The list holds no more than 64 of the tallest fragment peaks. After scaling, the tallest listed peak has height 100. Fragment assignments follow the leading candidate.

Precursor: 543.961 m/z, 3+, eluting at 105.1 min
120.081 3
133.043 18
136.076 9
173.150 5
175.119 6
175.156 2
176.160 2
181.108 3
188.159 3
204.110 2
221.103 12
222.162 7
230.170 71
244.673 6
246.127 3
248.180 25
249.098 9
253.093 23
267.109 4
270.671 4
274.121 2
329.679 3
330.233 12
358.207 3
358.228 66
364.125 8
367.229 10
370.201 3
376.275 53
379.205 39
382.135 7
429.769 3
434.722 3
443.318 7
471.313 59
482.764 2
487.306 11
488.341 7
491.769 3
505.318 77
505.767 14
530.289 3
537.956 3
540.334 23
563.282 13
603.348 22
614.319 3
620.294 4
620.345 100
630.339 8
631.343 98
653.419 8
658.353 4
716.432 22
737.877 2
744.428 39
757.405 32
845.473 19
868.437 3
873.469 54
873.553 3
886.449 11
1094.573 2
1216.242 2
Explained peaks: 376.28 [y(1) +K[TMT6plex]], 505.32 [y(2) +E], 620.35 [y(3) +D], 757.41 [y(4) +H], 379.21 [y(4)(2+)], 886.45 [y(5) +E], 358.23 [b(1) +[TMT6plex]-Q], 471.31 [b(2) +L], 631.34 [b(3) +C[Carbamidomethyl]], 744.43 [b(4) +L], 873.47 [b(5) +E], 505.77 [b(6)(2+) +H], 563.28 [b(7)(2+) +D], 487.31 [y(2)-H2O], 370.20 [y(4)-H2O(2+)], 868.44 [y(5)-H2O], 434.72 [y(5)-H2O(2+)], 614.32 [b(3)-NH3], 330.23 [a(1)], 443.32 [a(2)], 603.35 [a(3)], 716.43 [a(4)], 845.47 [a(5)], 537.96 [p-H2O(3+)], 246.13 [int LC[Carbamidomethyl]-CO], 249.10 [int EH-H2O], 253.09 [int HD], 267.11 [int EH], 274.12 [int LC[Carbamidomethyl]], 364.13 [int EHD-H2O], 382.14 [int EHD], 133.04 [imm(C(cam))], 230.17 [intact tag]
Potential peptides:
* [TMT6plex]-QLC[Carbamidomethyl]LEHDEK[TMT6plex]	99%
Modifications: a TMT 6/10/11-plex tag on the N-terminus, carbamidomethylation on C3 and a TMT 6/10/11-plex tag on K9
Calculated monoisotopic mass: 1628.8598 Da
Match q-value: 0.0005
Protein's organism: Homo sapiens
Measured neutral mass: 1628.861 Da

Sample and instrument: Sample organism: Homo sapiens. Sample conditions: material: lung tissue; clinical group: never-smoker lung adenocarcinoma without EGFR or ALK alteration; extract: tryptic peptides, high-pH reversed-phase fraction, global proteome; fraction: 7. Cleavage enzyme: trypsin. Spectra were acquired by HCD fragmentation; the instrument was Q Exactive.